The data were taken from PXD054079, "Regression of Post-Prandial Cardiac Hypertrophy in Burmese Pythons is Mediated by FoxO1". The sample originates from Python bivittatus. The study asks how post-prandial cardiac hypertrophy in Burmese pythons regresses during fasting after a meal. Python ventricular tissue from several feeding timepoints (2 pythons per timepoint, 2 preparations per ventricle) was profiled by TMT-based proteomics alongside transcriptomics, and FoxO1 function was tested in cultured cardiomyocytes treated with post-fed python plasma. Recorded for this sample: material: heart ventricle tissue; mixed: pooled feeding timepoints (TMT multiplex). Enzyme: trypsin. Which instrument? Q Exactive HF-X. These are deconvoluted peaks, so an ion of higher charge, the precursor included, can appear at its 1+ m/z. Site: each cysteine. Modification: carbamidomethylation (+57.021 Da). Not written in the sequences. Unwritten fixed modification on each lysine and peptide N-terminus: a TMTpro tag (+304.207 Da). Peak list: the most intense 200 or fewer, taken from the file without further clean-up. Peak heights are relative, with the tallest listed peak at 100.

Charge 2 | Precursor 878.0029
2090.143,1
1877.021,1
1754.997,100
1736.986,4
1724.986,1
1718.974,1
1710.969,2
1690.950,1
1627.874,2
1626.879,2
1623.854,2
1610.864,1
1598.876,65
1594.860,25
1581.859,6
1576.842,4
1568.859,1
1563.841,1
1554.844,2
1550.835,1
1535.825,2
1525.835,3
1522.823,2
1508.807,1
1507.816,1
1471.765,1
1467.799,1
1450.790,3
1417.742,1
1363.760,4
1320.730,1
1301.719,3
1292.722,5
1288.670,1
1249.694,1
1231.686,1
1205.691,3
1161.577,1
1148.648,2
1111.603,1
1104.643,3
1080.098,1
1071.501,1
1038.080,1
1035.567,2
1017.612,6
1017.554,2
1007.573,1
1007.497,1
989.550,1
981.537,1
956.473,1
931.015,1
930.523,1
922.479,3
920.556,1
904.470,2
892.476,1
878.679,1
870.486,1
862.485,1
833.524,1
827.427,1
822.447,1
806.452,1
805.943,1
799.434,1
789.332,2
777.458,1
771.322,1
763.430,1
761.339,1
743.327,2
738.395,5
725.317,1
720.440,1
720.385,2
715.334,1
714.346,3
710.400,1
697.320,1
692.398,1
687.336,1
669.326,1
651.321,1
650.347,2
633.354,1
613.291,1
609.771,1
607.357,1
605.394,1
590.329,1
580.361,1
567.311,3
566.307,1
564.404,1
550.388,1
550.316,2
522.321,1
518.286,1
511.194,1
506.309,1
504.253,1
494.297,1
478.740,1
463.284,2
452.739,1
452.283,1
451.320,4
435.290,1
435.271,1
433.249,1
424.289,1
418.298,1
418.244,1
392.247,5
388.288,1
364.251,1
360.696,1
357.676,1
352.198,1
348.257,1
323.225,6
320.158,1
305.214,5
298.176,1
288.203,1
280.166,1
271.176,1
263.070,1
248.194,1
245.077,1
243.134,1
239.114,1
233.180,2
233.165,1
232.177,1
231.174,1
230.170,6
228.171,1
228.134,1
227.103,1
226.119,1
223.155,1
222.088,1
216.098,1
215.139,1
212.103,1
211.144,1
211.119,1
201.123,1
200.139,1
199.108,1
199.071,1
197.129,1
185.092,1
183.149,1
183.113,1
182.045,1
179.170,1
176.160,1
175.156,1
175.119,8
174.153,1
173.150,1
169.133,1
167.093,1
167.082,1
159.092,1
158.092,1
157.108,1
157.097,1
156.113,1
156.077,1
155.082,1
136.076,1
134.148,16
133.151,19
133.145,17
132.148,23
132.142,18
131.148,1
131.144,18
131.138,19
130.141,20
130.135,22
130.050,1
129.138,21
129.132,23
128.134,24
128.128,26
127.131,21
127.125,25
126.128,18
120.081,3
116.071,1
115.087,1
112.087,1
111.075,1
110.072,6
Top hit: SASTSPSILTAFLR
P(correct): 0.99
PTMs: only the fixed ones
Theoretical neutral mass: 1753.9899 Da
Precursor mass error: +0.8 ppm
Intensity explained: 70%
From protein: G protein-regulated inducer of neurite outgrowth 3 (GPRIN3, A0A9F2QWJ5)
Organism: Python bivittatus
Observed mass: 1753.991 Da
Residues the ladder does not order: none
Identified fragments:
- imm(R-NH3), 112.087
- imm(F), 120.081
- reporter ion, 126.128
- reporter ion, 127.125
- reporter ion, 127.131
- reporter ion, 128.128
- reporter ion, 128.134
- reporter ion, 129.132
- reporter ion, 129.138
- reporter ion, 130.135
- reporter ion, 130.141
- reporter ion, 131.138
- reporter ion, 131.144
- reporter ion, 131.148
- reporter ion, 132.142
- reporter ion, 132.148
- reporter ion, 133.145
- reporter ion, 133.151
- reporter ion, 134.148
- y_1-H2O, 157.108
- y_1-NH3, 158.092
- y_1, 175.119
- y_2-NH3, 271.176
- y_2, 288.203
- cleaved tag, 305.214
- a_1, 364.251
- b_1, 392.247
- y_3-NH3, 418.244
- y_3, 435.271
- a_2, 435.290
- b_2, 463.284
- y_4, 506.309
- a_3, 522.321
- b_3, 550.316
- y_5-NH3, 590.329
- y_5, 607.357
- b_4-H2O, 633.354
- a_5, 710.400
- b_5-H2O, 720.385
- y_6, 720.440
- b_5, 738.395
- y_7, 833.524
- b_7-H2O, 904.470
- y_8, 920.556
- b_7, 922.479
- a_8, 1007.573
- b_8-H2O, 1017.554
- y_9, 1017.612
- b_8, 1035.567
- y_10, 1104.643
- b_9, 1148.648
- y_11, 1205.691
- b_10-H2O, 1231.686
- b_10, 1249.694
- y_12, 1292.722
- b_11, 1320.730
- y_13, 1363.760
- b_12, 1467.799
- parent, 1754.997